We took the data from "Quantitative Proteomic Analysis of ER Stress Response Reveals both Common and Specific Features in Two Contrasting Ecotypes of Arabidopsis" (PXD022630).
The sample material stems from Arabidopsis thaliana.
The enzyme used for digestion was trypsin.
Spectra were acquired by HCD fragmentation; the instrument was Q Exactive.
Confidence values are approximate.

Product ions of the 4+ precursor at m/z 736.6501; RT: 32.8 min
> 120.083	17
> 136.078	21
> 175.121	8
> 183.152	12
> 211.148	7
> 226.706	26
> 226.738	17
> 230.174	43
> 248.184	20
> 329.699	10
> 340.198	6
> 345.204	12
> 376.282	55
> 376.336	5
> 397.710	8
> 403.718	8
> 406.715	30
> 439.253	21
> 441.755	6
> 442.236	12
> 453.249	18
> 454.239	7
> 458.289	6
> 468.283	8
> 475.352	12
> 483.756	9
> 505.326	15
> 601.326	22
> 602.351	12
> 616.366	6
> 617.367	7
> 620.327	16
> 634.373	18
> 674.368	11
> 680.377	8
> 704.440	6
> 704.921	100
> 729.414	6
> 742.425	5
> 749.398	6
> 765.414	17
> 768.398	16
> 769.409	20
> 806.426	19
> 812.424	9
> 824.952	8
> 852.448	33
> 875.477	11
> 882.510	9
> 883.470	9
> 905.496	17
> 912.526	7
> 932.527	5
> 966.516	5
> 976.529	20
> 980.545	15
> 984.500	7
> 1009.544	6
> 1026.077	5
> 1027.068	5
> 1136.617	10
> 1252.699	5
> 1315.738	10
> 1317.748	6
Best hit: (tmt)-THTQDATPLTLGQEFGGYATQVK(tmt) and a sodium ion in place of a proton (+21.982 Da), position not fixed by the fragments 40%
Precursor neutral mass: 2942.571 Da
Ion assignments: y1 +K(tmt) 376.282; y2 +V 475.352; y12(2+) 768.398; y13(2+) +L 824.952; y14(2+) +T 875.477; y16(2+) +PL 980.545; b2 +(tmt)-TH 468.283; b5 +TQD 812.424; b5(2+) 406.715; b6 +A 883.470; b6(2+) 442.236; b7 +T 984.500; b4-NH3 680.377; b4-H2O(2+) 340.198; b5-H2O(2+) 397.710; b7-H2O 966.516; b7-H2O(2+) 483.756; imm(F) 120.083; imm(Y) 136.078; whole tag 230.174